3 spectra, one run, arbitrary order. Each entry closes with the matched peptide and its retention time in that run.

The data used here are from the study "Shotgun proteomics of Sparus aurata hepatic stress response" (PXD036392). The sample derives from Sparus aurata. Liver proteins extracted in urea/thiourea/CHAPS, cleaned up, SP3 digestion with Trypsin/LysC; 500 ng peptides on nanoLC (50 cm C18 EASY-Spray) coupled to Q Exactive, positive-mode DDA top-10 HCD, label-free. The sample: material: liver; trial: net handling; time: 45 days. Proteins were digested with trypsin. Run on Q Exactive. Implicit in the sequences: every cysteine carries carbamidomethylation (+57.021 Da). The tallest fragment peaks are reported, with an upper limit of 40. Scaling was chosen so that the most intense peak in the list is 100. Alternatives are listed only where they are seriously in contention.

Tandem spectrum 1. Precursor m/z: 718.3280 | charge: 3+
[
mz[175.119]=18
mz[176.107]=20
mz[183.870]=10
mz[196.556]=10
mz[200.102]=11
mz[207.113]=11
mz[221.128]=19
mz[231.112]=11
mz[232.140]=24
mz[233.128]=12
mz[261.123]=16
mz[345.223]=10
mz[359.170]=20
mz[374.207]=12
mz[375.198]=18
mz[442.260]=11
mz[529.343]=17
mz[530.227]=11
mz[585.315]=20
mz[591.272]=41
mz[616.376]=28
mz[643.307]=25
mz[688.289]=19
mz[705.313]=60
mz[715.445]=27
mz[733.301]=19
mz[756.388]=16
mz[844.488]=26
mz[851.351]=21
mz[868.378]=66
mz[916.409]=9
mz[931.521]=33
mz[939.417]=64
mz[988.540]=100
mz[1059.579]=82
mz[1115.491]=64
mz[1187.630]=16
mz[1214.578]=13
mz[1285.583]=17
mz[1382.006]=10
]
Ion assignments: y(1) +R 175.119, y(3) +AE 375.198, y(5) +SE 591.272, y(6) +N 705.313, y(7) +Y 868.378, y(8) +A 939.417, b(6) 643.307, b(7) +L 756.388, b(10) +EDD 1115.491, b(12) +VA 1285.583, y(6)-17 688.289, y(7)-17 851.351, internal PY-28 233.128, internal PY 261.123, internal PYL 374.207, internal PGDPY 530.227, internal PYLEDD 733.301
Candidates:
* LPGDPYLEDDVAYNSEAER - 0.99
Eluted at 95.6 min

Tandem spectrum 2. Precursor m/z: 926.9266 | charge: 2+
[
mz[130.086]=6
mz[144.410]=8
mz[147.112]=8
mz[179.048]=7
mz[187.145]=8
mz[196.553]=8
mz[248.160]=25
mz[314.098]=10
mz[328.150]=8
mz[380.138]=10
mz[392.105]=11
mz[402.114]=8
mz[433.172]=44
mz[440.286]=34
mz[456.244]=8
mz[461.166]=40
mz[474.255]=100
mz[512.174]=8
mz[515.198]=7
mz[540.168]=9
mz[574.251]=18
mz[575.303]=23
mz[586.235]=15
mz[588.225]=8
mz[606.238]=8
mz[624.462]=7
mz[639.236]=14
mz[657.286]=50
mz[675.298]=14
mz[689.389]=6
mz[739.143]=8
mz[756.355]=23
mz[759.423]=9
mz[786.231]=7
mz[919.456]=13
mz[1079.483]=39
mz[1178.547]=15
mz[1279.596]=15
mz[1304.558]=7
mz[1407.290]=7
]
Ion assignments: y(1) +K 147.112, y(2) +T 248.160, y(4) +PE 474.255, y(5) +T 575.303, y(7) +AL 759.423, y(8) +C 919.456, y(9) +C 1079.483, y(10) +V 1178.547, y(11) +T 1279.596, b(3) +[Gln->pyro-Glu]-QSD 314.098, b(4) +F 461.166, b(5) +L 574.251, b(6) +T 675.298, y(1)-17 130.086, y(4)-18 456.244, b(6)-18 657.286, b(7)-18 756.355, a(4) 433.172, internal TPE 328.150, internal CCA 392.105
Candidates:
* [Gln->pyro-Glu]-QSDFLTVCCALTPETK - 0.99
Eluted at 135.9 min

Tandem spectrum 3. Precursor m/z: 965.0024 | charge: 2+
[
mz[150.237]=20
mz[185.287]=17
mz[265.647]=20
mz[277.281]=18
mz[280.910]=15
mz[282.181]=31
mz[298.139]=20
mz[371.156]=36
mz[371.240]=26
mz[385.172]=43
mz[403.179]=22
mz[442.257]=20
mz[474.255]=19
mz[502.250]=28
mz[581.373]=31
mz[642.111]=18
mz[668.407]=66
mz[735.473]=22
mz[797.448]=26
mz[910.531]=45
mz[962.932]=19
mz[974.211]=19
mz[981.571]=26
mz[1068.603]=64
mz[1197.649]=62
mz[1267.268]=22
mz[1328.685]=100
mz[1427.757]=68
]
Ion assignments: y(3) +PVR 371.240, y(5) +PI 581.373, y(6) +S 668.407, y(7) +E 797.448, y(8) +L 910.531, y(9) +A 981.571, y(10) +S 1068.603, y(11) +E 1197.649, y(12) +M 1328.685, y(13) +V 1427.757, b(4) 403.179, b(5) +V 502.250, b(3)-18 298.139, b(4)-18 385.172, a(5) 474.255
Candidates:
* LSDSVVMESALESPIPVR - 0.99
Eluted at 119.1 min